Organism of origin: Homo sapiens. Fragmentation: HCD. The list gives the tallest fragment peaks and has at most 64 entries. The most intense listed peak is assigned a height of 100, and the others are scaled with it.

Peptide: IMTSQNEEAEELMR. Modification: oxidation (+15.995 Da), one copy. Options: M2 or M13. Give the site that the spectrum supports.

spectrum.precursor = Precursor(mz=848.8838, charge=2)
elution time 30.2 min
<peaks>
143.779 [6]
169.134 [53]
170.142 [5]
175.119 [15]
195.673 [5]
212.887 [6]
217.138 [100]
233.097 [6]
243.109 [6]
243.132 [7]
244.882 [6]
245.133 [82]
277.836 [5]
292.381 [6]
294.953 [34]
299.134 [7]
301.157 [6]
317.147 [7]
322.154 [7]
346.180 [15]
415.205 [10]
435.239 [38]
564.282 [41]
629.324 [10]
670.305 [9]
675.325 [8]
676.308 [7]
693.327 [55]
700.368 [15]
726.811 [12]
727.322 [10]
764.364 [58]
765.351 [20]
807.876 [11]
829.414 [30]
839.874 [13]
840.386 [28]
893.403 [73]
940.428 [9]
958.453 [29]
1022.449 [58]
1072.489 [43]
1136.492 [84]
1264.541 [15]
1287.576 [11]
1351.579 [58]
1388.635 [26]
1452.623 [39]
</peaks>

The answer is M13, corresponding to IMTSQNEEAEELM(ox)R. With the modification on M13 there is a fit to b2 at 245.133, y7 at 893.403 and y9 at 1136.492; with it on M2 there is not.

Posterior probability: 0.99
Matched peaks: 175.119 -> y1; 322.154 -> y2; 435.239 -> y3; 564.282 -> y4; 693.327 -> y5; 764.364 -> y6; 893.403 -> y7; 1022.449 -> y8; 1136.492 -> y9; 1264.541 -> y10; 1351.579 -> y11; 1452.623 -> y12; 726.811 -> y12++; 245.133 -> b2; 346.180 -> b3; 675.325 -> b6; 629.324 -> y5-CH4SO; 676.308 -> y5-NH3; 700.368 -> y6-CH4SO; 958.453 -> y8-CH4SO; 1072.489 -> y9-CH4SO; 1287.576 -> y11-CH4SO; 1388.635 -> y12-CH4SO; 415.205 -> b4-H2O; 217.138 -> a2; 839.874 -> parent-H2O++; 233.097 -> internal MT; 243.109 -> internal QN; 243.132 -> internal EL; 299.134 -> internal TSQ-H2O; 317.147 -> internal TSQ